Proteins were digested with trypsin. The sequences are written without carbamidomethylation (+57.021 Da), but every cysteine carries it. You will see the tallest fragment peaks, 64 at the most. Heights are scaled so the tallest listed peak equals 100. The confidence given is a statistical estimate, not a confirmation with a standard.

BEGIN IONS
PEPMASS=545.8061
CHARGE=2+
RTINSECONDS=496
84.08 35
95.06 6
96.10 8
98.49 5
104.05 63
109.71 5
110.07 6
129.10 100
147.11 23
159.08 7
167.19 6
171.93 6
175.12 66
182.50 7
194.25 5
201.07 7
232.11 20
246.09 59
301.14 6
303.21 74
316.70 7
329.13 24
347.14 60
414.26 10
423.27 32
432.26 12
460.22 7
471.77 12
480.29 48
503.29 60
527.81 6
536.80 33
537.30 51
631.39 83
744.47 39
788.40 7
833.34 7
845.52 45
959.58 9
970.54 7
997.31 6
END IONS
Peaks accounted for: y(5) 631.39, y(2) 303.21, y(1) 175.12, imm(M) 104.05, b(3) 347.14, y(4) 503.29, b(2) 246.09, p-NH3²⁺ 537.30, y(8)²⁺ 480.29, y(7) 845.52, y(6) 744.47, imm(K-NH3) 84.08, p-H2O²⁺ 536.80, y(7)²⁺ 423.27, b(3)-H2O 329.13, y(3) 432.26, y(8)-NH3²⁺ 471.77, y(7)-H2O²⁺ 414.26, y(8) 959.58, b(7) 788.40, b(4) 460.22
Top candidate: MNTLKAEKR
Confidence: 0.99
PTMs: none
Calculated mass: 1089.5965 Da
Precursor error: +1.1 ppm
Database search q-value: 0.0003